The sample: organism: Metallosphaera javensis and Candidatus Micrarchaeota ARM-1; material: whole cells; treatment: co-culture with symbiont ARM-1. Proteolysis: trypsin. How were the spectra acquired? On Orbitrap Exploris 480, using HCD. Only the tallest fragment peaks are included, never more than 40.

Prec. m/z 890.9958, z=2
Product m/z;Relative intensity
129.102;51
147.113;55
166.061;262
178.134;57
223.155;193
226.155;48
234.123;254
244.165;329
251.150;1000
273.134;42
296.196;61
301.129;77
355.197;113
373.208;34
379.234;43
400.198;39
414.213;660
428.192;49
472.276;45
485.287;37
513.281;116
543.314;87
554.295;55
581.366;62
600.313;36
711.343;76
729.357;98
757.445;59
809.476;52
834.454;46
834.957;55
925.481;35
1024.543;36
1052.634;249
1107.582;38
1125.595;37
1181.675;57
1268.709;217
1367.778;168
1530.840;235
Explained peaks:
m/z 147.113: y1 +K
m/z 244.165: y2 +P
m/z 373.208: y3 +E
m/z 472.276: y4 +V
m/z 543.314: y5 +A
m/z 757.445: y7 +TI
m/z 1052.634: y10 +PVV
m/z 1181.675: y11 +E
m/z 1268.709: y12 +S
m/z 1367.778: y13 +V
m/z 1530.840: y14 +Y
m/z 834.454: y15++ +H
m/z 251.150: b2 +LH
m/z 414.213: b3 +Y
m/z 513.281: b4 +V
m/z 600.313: b5 +S
m/z 729.357: b6 +E
m/z 925.481: b8 +PV
m/z 1024.543: b9 +V
m/z 1125.595: b10 +T
m/z 129.102: y1-H2O
m/z 226.155: y2-H2O
m/z 355.197: y3-H2O
m/z 711.343: b6-H2O
m/z 1107.582: b10-H2O
m/z 554.295: b10-H2O++
m/z 223.155: a2
m/z 485.287: a4
m/z 273.134: internal HY-CO
m/z 296.196: internal PVV
m/z 301.129: internal HY
m/z 400.198: internal HYV
m/z 581.366: internal PVVTIA
m/z 834.957: y15++ 13C
Plausible peptides:
* LHYVSEPVVTIAVEPK (secure)
Mods: none | Precursor error: -0.0 ppm | Matched intensity: 86% | Cleavages seen: 14 of 15